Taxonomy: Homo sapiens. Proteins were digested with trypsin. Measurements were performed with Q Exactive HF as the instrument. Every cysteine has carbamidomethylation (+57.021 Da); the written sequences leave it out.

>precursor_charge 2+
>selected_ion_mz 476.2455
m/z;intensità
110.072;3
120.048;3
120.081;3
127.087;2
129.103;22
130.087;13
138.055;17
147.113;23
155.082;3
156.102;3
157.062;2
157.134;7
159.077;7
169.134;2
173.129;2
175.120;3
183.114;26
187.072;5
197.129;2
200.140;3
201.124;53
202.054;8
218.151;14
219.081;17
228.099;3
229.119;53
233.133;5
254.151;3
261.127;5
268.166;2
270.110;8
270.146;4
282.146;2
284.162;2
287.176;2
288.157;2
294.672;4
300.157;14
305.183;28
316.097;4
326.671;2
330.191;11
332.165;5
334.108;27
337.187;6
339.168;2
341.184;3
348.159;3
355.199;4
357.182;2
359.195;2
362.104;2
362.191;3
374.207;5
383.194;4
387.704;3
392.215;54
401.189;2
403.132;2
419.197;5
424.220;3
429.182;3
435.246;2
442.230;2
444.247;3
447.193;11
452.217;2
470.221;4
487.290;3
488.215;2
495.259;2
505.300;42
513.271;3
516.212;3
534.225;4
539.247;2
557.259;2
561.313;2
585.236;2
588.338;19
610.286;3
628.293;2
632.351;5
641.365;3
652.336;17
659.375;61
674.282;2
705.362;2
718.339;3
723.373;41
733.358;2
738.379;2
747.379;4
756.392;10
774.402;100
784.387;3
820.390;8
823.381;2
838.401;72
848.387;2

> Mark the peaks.
129.103 (y1-18); 130.087 (y1-17); 147.113 (y1); 159.077 (internal-SA); 187.072 (internal-DA); 200.140 (y2-18); 201.124 (a2); 218.151 (y2); 219.081 (internal-AM(ox)); 229.119 (b2); 233.133 (internal-M(ox)I-28); 261.127 (internal-M(ox)I); 282.146 (b3-18); 288.157 (y3-17); 294.672 (y6-64^2); 300.157 (b3); 305.183 (y3); 326.671 (y6^2); 330.191 (y7-64^2); 332.165 (internal-AM(ox)I); 334.108 (internal-DAM(ox)); 348.159 (internal-M(ox)IS); 359.195 (internal-ISSA); 362.191 (y7^2); 374.207 (y4-18); 383.194 (b4-64); 392.215 (y4); 419.197 (a4); 429.182 (b4-18); 444.247 (parent-64^2); 447.193 (b4); 487.290 (y5-18); 505.300 (y5); 588.338 (y6-64); 652.336 (y6); 659.375 (y7-64); 705.362 (y7-18); 723.373 (y7); 774.402 (y8-64); 820.390 (y8-18); 838.401 (y8)

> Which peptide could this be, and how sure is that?
IDAM(ox)ISSAK
Assignment confidence: 99%